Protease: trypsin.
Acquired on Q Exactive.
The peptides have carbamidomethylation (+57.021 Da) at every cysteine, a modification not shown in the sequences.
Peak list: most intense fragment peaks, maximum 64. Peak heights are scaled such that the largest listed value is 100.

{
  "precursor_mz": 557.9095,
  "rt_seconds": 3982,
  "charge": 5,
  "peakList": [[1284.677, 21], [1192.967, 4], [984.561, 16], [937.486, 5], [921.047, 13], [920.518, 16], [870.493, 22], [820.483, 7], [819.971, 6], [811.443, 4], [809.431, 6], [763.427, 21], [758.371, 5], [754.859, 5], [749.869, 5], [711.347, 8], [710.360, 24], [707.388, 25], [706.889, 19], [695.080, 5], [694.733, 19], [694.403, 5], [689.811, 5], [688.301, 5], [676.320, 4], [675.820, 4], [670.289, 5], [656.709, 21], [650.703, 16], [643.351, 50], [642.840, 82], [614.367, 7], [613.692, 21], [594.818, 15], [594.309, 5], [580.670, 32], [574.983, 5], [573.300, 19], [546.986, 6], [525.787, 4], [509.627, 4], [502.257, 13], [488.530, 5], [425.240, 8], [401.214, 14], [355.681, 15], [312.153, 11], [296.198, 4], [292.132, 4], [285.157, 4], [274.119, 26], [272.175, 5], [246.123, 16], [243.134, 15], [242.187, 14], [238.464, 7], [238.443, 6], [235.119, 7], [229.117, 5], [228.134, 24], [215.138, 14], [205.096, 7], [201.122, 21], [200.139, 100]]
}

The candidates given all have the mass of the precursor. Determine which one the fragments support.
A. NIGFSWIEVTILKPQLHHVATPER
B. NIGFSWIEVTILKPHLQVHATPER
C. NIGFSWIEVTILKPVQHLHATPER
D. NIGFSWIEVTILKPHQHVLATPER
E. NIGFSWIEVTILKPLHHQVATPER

NIGFSWIEVTILKPHLQVHATPER, choice B.

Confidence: 99%
Fragment assignments:
200.139,a2
642.840,y11 2+
580.670,y15 3+
274.119,internal-SW
707.388,y12 2+ 13C
228.134,b2
710.360,y6
870.493,y15 2+
613.692,y16 3+
763.427,y13 2+
201.122,internal-VT
1284.677,y11
656.709,y17 3+
573.300,y5
706.889,y12 2+
984.561,y17 2+
246.123,internal-SW-CO
243.134,internal-IE
355.681,y6 2+
215.138,internal-TI
242.187,internal-LK
401.214,y3
502.257,y4
235.119,internal-PH
205.096,internal-GF
809.431,y7
546.986,y14 3+
819.971,y14 2+
937.486,y8
688.301,b6-NH3
594.309,y10 2+
229.117,internal-EV
694.403,y18 3+
525.787,y9 2+
285.157,b3